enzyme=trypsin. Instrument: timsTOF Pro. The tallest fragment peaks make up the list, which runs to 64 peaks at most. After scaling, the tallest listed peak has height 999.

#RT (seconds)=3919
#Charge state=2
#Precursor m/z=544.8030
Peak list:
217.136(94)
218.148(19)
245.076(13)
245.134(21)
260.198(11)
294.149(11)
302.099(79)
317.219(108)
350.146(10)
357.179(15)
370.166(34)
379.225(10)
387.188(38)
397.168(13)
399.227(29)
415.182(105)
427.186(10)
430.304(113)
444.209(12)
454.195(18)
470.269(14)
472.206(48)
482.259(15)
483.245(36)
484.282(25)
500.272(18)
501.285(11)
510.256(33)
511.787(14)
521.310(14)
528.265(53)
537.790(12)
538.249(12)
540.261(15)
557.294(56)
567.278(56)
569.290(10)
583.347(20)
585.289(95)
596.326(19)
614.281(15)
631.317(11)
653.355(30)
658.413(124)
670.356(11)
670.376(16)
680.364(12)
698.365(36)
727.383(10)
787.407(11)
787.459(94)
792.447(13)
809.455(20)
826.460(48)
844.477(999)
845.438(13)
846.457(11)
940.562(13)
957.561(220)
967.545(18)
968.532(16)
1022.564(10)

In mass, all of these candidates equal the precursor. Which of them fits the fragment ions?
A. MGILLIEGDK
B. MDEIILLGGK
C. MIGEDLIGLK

C, sequence MIGEDLIGLK. Number of matched b and y ions: 2 for A, 1 for B and 8 for C.

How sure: 0.99
Peak identities: 217.136 is a2, 245.076 is ED internal, 245.134 is b2, 260.198 is y2, 302.099 is GED internal, 317.219 is y3, 399.227 is DLIG internal, 415.182 is IGED internal, 430.304 is y4, 658.413 is y6, 787.459 is y7, 826.460 is y8-H2O, 844.477 is y8, 957.561 is y9